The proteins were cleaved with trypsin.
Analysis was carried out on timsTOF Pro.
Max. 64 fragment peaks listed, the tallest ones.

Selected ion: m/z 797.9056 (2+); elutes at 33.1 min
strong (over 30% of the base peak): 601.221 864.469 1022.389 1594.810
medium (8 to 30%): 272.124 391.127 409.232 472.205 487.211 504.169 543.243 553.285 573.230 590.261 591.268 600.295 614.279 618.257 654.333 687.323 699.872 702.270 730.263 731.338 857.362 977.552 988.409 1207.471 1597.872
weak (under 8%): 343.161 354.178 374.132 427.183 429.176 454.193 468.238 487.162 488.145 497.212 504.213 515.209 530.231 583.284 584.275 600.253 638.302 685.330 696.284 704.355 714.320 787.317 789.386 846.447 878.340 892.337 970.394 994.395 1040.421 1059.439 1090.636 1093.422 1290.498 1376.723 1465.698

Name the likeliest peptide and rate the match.
MSGDNILPITGSPHR
Posterior probability: 99%

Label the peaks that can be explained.
y3 +PHR 409.232, y5 +GS 553.285, y6 +T 654.333, y8 +PI 864.469, y9 +L 977.552, y10 +I 1090.636, y13 +GDN 1376.723, b4 391.127, b6 +NI 618.257, b7 +L 731.338, y8-H2O 846.447, b5-H2O 487.162, b5-NH3 488.145, b6-H2O 600.253, b6-NH3 601.221, b7-NH3 714.320, a6 590.261, precursor-NH3++ 789.386, precursor 1594.810, int(DNI) 343.161, int(SGDN) 374.132

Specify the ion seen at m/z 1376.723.
The ion y13 gives the peak at m/z 1376.723; it corresponds to the last 13 residues (GDNILPITGSPHR), charge 1+.

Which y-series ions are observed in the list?
y3, y5, y6, y8, y9, y10 and y13.

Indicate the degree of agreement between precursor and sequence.
m/z (calc) = 797.9039; error = +2.1 ppm.